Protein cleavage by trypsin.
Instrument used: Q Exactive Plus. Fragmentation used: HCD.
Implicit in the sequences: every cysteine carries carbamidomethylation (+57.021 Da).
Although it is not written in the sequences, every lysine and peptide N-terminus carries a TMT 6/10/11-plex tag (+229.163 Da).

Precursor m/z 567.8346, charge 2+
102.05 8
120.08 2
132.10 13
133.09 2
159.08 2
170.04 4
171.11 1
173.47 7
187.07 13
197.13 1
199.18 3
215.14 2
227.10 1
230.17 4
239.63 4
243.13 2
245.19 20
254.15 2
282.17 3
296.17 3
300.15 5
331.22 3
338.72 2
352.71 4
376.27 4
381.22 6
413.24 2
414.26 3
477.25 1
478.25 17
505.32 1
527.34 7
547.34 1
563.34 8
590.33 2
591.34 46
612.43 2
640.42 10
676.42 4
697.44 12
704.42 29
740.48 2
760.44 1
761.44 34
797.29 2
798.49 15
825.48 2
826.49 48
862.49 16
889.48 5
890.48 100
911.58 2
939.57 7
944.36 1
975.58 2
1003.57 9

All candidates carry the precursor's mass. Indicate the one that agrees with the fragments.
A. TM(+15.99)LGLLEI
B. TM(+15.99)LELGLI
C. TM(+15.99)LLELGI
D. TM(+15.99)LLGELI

D.

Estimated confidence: confident
Labelled peaks: 132.10 y1+ +I; 245.19 y2+ +L; 331.22 b1+ +T; 478.25 b2+ +M(+15.99); 591.34 b3+ +L; 704.42 b4+ +L; 761.44 b5+ +G; 890.48 b6+ +E; 1003.57 b7+ +L; 413.24 y4-H2O+; 414.26 b2-CH4SO+; 527.34 b3-CH4SO+; 640.42 b4-CH4SO+; 697.44 b5-CH4SO+; 826.49 b6-CH4SO+; 939.57 b7-CH4SO+; 563.34 a3+; 676.42 a4+; 862.49 a6+; 975.58 a7+; 159.08 GE-CO internal; 171.11 LG internal; 187.07 GE internal; 215.14 EL-CO internal; 243.13 EL internal; 300.15 LGE internal; 102.05 imm. E; 230.17 whole tag